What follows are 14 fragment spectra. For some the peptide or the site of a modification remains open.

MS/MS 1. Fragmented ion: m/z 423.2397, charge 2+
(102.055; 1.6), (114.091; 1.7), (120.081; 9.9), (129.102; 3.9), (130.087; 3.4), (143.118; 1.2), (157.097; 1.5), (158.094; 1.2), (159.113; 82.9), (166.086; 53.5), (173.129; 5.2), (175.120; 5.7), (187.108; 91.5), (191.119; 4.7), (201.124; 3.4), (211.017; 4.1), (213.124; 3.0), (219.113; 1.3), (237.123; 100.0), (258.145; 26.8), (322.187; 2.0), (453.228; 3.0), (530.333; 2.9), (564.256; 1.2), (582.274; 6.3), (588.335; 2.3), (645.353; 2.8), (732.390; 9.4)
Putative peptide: no peptide assigned

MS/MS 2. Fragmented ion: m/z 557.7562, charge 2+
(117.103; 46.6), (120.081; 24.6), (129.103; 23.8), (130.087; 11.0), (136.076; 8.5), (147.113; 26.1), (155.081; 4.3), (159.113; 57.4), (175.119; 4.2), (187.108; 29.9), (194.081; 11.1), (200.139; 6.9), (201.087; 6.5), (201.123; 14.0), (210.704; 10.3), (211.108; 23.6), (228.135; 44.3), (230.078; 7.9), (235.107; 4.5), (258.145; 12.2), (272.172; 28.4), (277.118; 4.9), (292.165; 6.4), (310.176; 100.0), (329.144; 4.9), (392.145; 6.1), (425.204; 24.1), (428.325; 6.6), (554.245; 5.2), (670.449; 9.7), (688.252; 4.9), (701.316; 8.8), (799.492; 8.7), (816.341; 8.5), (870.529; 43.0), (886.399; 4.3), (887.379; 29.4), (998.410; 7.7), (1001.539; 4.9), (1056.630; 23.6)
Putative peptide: VQADFEN[+0.9840]YK (99%)
Protein's organism: Bacillus subtilis; Residues the ladder does not order: V1-Q2
What each peak is: 120.081 [Imm-F] | 129.103 [y1-H2O] | 130.087 [y1-NH3] | 136.076 [Imm-Y] | 147.113 [y1] | 200.139 [a2] | 211.108 [b2-NH3] | 228.135 [b2] | 277.118 [int FE] | 292.165 [y2-H2O] | 310.176 [y2] | 392.145 [int DFE] | 425.204 [y3] | 554.245 [y4] | 701.316 [y5] | 816.341 [y6] | 887.379 [y7] | 998.410 [y8-NH3]

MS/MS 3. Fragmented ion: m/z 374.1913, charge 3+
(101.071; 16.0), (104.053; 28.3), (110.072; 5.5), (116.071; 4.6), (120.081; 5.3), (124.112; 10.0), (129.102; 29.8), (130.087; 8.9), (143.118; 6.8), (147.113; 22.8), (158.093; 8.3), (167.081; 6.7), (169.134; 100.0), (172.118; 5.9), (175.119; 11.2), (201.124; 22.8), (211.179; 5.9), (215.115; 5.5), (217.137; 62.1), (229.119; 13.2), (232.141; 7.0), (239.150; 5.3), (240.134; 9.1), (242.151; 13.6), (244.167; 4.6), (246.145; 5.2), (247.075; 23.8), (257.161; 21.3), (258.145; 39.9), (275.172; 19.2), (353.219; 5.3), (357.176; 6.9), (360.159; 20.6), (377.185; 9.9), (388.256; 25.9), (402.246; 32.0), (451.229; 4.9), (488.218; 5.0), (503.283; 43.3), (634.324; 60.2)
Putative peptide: KME[+14.0157]NAMGLGR (35%)
What each peak is: 104.053 [Imm-M] | 158.093 [y1-NH3] | 175.119 [y1] | 215.115 [y2-NH3] | 232.141 [y2] | 360.159 [b6^2+] | 402.246 [y4] | 488.218 [y9-NH3^2+]

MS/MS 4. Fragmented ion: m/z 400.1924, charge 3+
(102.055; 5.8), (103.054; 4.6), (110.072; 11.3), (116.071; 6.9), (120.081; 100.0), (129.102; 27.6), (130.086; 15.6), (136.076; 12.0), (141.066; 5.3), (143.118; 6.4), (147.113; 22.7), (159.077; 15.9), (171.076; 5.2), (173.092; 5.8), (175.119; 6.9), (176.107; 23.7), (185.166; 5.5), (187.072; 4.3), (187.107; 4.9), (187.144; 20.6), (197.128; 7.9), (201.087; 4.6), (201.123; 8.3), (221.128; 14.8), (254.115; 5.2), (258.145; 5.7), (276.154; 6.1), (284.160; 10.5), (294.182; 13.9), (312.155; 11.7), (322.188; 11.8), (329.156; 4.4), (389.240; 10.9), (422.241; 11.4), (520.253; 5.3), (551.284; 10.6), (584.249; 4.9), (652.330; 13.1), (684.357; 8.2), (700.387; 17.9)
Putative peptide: unknown

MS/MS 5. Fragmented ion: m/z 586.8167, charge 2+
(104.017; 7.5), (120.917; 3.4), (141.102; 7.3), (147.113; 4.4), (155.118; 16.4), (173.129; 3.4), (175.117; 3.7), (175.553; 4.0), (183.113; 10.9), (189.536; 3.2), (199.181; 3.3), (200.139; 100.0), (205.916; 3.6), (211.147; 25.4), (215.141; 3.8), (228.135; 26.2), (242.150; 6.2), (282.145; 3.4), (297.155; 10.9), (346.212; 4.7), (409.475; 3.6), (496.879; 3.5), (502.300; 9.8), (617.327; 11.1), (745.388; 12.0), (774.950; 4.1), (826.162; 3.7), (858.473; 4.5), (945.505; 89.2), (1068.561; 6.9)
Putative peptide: NISLQDAIE[+14.0157]R (85%)
Protein's organism: Bacillus subtilis; Residues the ladder does not order: N1-I2, A7-E9
What each peak is: 175.117 [y1] | 200.139 [a2] | 228.135 [b2] | 242.150 [int LQ] | 297.155 [b3-H2O] | 502.300 [y4] | 617.327 [y5] | 745.388 [y6] | 858.473 [y7] | 945.505 [y8]

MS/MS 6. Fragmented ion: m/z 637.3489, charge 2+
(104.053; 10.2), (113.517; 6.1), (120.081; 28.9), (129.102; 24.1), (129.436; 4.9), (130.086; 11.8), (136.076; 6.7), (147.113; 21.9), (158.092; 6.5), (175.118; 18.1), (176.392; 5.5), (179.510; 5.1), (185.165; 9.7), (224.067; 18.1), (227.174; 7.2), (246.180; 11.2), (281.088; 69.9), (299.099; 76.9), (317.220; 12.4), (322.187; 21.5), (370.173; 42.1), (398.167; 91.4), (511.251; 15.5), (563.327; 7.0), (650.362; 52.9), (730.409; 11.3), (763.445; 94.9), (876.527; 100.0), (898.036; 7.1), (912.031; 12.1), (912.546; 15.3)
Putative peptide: GN[-17.0265]SGVILSQLFR (70%)
What each peak is: 120.081 [Imm-F] | 158.092 [y1-NH3] | 175.118 [y1] | 224.067 [b3-H2O] | 227.174 [int IL] | 281.088 [b4-H2O] | 299.099 [b4] | 322.187 [y2] | 370.173 [a5] | 398.167 [b5] | 511.251 [b6] | 563.327 [y4] | 650.362 [y5] | 763.445 [y6] | 876.527 [y7]

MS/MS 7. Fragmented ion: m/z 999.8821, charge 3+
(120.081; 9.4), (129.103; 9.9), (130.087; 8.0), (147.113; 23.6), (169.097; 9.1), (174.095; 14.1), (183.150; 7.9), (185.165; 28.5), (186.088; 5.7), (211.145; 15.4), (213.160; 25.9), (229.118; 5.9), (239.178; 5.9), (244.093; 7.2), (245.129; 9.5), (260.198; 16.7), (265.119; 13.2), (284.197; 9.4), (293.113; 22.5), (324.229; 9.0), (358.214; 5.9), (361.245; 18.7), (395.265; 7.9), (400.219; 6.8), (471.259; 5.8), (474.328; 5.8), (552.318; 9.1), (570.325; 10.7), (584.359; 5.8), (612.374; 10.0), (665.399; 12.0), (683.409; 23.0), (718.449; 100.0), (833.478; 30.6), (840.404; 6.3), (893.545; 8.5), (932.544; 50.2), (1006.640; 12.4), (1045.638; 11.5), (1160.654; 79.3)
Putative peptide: no reliable match

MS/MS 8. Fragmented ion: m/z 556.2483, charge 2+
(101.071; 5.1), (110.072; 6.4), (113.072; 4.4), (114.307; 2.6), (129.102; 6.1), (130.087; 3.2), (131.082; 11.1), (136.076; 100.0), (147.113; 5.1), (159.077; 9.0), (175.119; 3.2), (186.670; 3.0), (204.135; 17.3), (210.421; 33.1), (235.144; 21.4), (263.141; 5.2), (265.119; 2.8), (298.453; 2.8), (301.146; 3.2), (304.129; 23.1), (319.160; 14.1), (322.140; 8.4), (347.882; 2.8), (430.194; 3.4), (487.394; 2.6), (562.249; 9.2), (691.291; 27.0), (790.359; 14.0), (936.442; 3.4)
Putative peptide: GTYVEDQN[+0.9840]GK (99%)
Protein's organism: Bacillus subtilis; Residues the ladder does not order: G1-T2, D6-Q7
What each peak is: 101.071 [Imm-Q] | 129.102 [y1-H2O] | 130.087 [y1-NH3] | 131.082 [a2] | 136.076 [Imm-Y] | 147.113 [y1] | 159.077 [b2] | 204.135 [y2] | 235.144 [int YV-CO] | 263.141 [int YV] | 265.119 [int TY] | 304.129 [b3-H2O] | 319.160 [y3] | 322.140 [b3] | 430.194 [y4-NH3] | 562.249 [y5] | 691.291 [y6] | 790.359 [y7]

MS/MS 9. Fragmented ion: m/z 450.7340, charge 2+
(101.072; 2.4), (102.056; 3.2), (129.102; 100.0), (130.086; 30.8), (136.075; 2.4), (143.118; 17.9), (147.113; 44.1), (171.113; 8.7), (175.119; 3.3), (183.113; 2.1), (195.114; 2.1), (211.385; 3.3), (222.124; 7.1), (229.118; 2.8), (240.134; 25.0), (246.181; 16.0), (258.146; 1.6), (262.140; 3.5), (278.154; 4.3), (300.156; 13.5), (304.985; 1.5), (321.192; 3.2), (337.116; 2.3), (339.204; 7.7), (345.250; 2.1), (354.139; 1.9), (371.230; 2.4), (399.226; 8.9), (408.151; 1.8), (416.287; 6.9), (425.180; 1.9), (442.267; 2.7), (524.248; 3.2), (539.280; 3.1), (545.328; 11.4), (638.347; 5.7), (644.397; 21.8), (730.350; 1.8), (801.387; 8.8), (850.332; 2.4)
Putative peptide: VAN[-17.0265]QQVMK (45%); else VANQ[-17.0265]QVMK (15%); else VANQQ[-17.0265]VMK (15%)
The fragments leave the site open.
What each peak is, assuming the first: 101.072 [Imm-Q] | 129.102 [y1-H2O] | 130.086 [y1-NH3] | 143.118 [a2] | 147.113 [y1] | 171.113 [b2] | 240.134 [a3] | 278.154 [y2] | 354.139 [int N[-17.0265]QQ] | 425.180 [int AN[-17.0265]QQ] | 524.248 [b5] | 730.350 [y6] | 801.387 [y7]

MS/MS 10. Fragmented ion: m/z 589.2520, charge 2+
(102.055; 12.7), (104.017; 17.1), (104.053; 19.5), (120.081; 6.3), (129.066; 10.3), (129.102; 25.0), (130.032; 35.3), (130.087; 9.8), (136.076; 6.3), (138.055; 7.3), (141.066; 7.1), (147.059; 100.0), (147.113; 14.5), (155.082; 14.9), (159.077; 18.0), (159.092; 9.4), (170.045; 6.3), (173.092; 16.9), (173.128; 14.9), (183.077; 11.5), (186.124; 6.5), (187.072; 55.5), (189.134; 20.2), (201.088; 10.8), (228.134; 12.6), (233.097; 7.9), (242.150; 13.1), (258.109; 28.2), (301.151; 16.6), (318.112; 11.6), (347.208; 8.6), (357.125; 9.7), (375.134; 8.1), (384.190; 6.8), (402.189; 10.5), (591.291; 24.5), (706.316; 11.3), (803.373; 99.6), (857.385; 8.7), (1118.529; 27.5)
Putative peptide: EAC[+71.0371]PDC[+71.0371]LDR[+14.0157] (35%)
What each peak is: 102.055 [a1] | 173.092 [a2] | 183.077 [b2-H2O] | 189.134 [y1] | 201.088 [b2] | 357.125 [b3-H2O] | 375.134 [b3] | 402.189 [y6^2+] | 591.291 [y4] | 706.316 [y5] | 803.373 [y6]

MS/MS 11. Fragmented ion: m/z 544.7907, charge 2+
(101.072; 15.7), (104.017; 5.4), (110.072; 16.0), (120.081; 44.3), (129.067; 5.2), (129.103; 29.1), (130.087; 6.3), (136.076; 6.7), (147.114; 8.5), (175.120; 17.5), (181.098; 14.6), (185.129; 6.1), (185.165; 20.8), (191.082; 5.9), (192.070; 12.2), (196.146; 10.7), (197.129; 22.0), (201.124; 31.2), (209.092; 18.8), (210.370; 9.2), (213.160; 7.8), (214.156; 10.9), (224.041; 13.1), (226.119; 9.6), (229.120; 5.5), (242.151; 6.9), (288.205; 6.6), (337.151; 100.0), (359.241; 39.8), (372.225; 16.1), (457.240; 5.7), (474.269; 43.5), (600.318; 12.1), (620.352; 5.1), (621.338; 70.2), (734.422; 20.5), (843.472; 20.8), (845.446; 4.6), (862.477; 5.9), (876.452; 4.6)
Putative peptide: EPQIFN[+0.9840]AIR (99%)
Protein's organism: Bacillus subtilis; Residues the ladder does not order: E1-P2
What each peak is: 101.072 [Imm-Q] | 120.081 [Imm-F] | 175.120 [y1] | 185.129 [int AI] | 209.092 [b2-H2O] | 214.156 [int QI-CO] | 226.119 [int PQ] | 242.151 [int QI] | 288.205 [y2] | 337.151 [b3-H2O] | 359.241 [y3] | 457.240 [y4-NH3] | 474.269 [y4] | 621.338 [y5] | 734.422 [y6] | 845.446 [y7-NH3] | 862.477 [y7]

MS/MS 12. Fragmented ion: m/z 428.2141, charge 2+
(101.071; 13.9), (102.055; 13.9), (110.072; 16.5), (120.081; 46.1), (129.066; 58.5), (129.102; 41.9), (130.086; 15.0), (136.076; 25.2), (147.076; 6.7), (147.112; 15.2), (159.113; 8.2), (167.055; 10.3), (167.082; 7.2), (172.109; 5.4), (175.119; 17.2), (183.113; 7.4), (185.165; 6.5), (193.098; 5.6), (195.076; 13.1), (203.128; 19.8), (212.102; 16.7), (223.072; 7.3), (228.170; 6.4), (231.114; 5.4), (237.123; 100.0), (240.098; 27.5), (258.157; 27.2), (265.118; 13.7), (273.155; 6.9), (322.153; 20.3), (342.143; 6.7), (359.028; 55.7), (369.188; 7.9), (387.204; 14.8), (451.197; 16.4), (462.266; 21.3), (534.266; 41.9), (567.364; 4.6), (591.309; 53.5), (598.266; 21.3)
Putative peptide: TYETATR[+14.0157] (30%)
What each peak is: 102.055 [Imm-E] | 136.076 [Imm-Y] | 172.109 [y1-NH3] | 237.123 [a2] | 265.118 [b2] | 273.155 [y2-NH3] | 462.266 [y4] | 591.309 [y5]

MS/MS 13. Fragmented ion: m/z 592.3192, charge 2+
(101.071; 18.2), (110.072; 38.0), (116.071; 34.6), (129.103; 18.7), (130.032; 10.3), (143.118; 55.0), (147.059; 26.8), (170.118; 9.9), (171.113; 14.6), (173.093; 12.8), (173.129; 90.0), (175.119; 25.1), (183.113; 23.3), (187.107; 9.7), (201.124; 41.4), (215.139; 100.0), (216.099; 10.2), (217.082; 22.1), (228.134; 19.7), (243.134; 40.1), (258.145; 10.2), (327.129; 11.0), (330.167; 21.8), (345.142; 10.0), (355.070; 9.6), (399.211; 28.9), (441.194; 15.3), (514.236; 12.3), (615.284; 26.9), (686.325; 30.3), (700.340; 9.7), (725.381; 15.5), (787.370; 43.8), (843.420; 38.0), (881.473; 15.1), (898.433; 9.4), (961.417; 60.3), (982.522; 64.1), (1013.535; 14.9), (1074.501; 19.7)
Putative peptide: unidentified

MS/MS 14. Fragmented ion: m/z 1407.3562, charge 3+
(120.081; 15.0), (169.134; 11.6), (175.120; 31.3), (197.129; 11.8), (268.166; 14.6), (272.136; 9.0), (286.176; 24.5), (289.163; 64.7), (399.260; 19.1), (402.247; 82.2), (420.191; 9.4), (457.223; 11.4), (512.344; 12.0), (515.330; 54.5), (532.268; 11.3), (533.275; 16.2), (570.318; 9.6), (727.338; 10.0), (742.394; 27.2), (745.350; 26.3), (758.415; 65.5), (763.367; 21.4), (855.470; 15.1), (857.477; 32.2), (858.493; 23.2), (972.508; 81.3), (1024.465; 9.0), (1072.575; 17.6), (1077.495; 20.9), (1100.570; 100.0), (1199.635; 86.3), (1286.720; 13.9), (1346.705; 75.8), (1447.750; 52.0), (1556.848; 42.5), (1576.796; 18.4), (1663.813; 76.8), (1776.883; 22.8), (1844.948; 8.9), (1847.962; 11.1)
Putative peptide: ETTGFNIFNASSYLTIDENGPVALSETFVQDVNEILNR with an M+2 precursor (85%); else ETTGFNIFNASSYLTIDEN[+0.9840]GPVALSETFVQDVNEILNR with an M+1 precursor (5%)
A deamidated peptide is hard to tell from a heavier isotope of the unmodified one.
Protein's organism: Bacillus subtilis; Residues the ladder does not order: E1-I7, F8-N9, A10-V22, N33-E34
What each peak is, assuming the first: 120.081 [Imm-F] | 169.134 [int PV-CO] | 175.120 [y1] | 197.129 [int PV] | 268.166 [int PVA] | 272.136 [y2-NH3] | 289.163 [y2] | 402.247 [y3] | 515.330 [y4] | 745.350 [b7-H2O] | 758.415 [y6] | 763.367 [b7] | 857.477 [y7] | 972.508 [y8] | 1024.465 [b9] | 1077.495 [b10-H2O] | 1100.570 [y9] | 1199.635 [y10] | 1346.705 [y11] | 1447.750 [y12] | 1576.796 [y13] | 1663.813 [y14] | 1776.883 [y15] | 1847.962 [y16]

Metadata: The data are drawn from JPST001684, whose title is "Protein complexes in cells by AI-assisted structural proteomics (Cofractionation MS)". This sample is of Bacillus subtilis subsp. subtilis str. 168 origin. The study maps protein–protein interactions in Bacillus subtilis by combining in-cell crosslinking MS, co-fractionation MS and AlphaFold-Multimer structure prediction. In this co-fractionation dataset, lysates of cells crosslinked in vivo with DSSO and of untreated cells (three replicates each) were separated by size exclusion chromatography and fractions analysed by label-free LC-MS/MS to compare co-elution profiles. The digestion used trypsin. The data come from Q Exactive.